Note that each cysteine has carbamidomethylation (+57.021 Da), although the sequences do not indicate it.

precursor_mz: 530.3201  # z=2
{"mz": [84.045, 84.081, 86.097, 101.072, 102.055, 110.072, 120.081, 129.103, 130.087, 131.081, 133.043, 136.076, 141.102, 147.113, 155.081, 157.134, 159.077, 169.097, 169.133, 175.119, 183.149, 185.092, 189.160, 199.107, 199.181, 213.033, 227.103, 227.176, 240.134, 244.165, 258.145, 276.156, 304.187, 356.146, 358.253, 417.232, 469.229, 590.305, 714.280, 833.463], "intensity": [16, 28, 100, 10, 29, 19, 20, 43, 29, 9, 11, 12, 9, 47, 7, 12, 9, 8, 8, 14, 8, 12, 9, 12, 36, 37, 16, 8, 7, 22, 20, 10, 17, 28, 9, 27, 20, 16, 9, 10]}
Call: IIPGAHNLPK, probability 0.90
PTMs: none
Formula: C49H82N14O12
Calculated monoisotopic mass: 1058.6237 Da
Precursor mass error: +1.9 ppm
Residues whose order the peaks leave open: P3-L8
Fragment matches:
  84.081 imm. K-NH3
  86.097 imm. L/I
  110.072 imm. H
  129.103 y1-H2O
  130.087 y1-NH3
  147.113 y1
  199.181 a2
  227.176 b2
  244.165 y2
  417.232 y8²⁺
  590.305 int. PGAHNL
  833.463 y8

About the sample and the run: Species in the dataset: Caenorhabditis elegans and Homo sapiens. The enzyme used for digestion was trypsin. Instrument: Q Exactive HF, HCD.